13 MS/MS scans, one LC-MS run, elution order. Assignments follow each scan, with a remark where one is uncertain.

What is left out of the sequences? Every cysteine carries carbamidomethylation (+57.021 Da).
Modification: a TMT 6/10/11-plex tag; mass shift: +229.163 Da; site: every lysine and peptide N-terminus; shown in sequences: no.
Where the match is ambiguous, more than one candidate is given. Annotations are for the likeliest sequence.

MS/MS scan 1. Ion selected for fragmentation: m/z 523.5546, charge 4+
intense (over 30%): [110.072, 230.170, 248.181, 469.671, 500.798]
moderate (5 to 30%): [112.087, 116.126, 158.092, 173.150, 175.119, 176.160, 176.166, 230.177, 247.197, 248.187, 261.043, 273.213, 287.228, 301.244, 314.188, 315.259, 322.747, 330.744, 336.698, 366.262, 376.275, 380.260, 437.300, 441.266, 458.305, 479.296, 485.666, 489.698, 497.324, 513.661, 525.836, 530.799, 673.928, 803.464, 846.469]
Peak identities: nothing assigned
Likeliest peptide: unidentified

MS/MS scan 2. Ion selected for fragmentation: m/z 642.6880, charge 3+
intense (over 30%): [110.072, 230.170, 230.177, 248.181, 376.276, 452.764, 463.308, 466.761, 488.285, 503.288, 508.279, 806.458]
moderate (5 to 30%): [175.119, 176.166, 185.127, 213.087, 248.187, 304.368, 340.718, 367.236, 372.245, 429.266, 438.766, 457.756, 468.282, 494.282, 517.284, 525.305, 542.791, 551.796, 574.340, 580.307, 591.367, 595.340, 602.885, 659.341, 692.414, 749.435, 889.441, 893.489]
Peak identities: nothing assigned
Likeliest peptide: no reliable match

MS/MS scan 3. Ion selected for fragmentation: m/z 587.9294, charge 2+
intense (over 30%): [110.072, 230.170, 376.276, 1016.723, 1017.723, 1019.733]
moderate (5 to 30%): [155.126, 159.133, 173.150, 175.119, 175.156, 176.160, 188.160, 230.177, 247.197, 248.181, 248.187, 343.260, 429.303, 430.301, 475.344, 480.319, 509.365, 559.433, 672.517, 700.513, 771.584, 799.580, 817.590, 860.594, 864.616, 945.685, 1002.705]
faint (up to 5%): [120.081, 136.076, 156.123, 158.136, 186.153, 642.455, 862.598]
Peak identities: nothing assigned
Likeliest peptide: unassigned

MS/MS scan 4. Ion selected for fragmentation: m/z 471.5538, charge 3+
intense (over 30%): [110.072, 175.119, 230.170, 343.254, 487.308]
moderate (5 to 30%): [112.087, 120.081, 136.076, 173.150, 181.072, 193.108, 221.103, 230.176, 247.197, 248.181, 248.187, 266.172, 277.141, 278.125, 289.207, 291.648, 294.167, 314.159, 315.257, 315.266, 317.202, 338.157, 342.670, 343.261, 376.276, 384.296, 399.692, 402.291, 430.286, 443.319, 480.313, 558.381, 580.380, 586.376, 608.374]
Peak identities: nothing assigned
Likeliest peptide: unidentified

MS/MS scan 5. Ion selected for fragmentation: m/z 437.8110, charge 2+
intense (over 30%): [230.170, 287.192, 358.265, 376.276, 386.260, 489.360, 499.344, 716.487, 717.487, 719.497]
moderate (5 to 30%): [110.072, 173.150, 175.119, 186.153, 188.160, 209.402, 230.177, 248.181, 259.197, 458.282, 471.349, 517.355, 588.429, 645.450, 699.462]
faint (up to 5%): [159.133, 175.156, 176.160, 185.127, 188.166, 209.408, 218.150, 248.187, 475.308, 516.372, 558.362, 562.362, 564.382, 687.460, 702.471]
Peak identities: nothing assigned
Likeliest peptide: none found

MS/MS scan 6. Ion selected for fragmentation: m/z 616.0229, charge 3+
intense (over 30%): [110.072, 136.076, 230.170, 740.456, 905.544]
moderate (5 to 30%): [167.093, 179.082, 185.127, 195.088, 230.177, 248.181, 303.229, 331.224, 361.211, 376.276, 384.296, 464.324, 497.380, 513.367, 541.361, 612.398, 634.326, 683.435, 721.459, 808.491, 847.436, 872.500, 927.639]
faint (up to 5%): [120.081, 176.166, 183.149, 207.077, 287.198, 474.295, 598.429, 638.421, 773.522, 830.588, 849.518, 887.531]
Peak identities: nothing assigned
Likeliest peptide: unknown

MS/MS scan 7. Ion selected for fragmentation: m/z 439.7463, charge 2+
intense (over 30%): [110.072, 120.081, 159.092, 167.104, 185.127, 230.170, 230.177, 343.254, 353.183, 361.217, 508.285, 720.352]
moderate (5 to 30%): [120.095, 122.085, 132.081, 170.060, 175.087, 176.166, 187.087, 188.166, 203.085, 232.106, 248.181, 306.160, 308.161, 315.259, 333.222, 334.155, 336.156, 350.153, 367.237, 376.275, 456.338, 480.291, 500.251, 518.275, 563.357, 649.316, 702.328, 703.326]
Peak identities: nothing assigned
Likeliest peptide: no reliable match

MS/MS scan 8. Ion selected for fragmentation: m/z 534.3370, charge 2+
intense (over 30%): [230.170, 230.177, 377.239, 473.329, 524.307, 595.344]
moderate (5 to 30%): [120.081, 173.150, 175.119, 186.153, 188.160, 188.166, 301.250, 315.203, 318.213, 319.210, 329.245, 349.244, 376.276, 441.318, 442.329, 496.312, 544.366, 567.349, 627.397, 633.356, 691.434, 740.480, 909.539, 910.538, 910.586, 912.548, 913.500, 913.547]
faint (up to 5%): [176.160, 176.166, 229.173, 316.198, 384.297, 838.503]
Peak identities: nothing assigned
Likeliest peptide: no reliable match

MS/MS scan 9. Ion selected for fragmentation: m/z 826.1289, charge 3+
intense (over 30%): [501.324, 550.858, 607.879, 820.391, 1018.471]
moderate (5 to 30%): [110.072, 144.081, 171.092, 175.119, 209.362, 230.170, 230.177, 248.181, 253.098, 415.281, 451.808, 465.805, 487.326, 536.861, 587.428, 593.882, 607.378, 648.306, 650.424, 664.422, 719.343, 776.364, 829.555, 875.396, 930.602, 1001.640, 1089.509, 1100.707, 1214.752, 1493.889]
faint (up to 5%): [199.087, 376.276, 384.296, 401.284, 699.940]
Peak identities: nothing assigned
Likeliest peptide: no confident match

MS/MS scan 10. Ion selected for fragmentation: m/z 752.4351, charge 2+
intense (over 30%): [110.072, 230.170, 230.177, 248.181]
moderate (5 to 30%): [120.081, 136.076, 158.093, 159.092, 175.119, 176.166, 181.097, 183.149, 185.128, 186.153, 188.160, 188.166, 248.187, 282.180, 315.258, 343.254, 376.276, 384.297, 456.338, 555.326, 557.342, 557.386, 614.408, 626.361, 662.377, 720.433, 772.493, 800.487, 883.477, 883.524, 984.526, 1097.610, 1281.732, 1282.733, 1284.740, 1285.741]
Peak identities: 175.12 y1 | 557.34 y5 | 343.25 b1 | 456.34 b2 | 557.39 b3 | 614.41 b4 | 800.49 b5 | 158.09 y1-NH3 | 883.48 y8-CH4SO | 984.53 y9-CH4SO | 1097.61 y10-CH4SO | 883.52 b6-CH4SO | 315.26 a1 | 772.49 a5 | 720.43 parent-CH4SO++ | 159.09 W immonium | 230.17 cleaved tag
Likeliest peptide: LLTGWM(ox)PTAIR - 0.85; else something unlisted - 0.15
Order not shown by the fragments: P7-I10

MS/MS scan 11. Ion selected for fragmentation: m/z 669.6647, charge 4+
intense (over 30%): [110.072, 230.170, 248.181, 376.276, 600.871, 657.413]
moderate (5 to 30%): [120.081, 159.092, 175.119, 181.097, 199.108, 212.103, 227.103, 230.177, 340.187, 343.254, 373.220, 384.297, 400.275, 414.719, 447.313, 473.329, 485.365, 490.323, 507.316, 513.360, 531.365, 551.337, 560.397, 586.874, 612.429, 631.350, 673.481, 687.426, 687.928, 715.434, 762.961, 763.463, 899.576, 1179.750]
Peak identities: nothing assigned
Likeliest peptide: no reliable match

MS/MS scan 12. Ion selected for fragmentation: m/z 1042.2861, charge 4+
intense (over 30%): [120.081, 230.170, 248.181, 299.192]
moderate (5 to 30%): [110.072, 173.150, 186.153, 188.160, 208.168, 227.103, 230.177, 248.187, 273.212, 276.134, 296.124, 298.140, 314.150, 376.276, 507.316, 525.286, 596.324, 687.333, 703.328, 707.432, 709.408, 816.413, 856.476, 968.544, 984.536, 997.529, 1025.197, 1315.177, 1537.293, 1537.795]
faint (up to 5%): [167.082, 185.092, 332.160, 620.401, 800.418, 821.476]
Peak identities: nothing assigned
Likeliest peptide: not identified

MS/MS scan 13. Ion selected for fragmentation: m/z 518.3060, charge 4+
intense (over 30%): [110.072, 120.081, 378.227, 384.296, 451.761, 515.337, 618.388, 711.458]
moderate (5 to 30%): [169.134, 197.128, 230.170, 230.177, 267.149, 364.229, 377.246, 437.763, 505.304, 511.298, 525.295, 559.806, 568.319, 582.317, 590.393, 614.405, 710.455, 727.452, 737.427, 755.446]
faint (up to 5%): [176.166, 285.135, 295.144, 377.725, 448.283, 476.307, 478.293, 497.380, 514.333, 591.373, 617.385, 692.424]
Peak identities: nothing assigned
Likeliest peptide: none found

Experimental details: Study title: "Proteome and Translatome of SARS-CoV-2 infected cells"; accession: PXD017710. Origin (species): Homo sapiens. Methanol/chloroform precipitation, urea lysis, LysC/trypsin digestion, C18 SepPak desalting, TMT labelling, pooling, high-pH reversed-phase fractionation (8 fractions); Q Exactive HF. Recorded for this sample: run type: fraction series; material: cells; fraction: 8. Proteins were proteolysed with trypsin. Instrument: Q Exactive HF; fragmentation: HCD.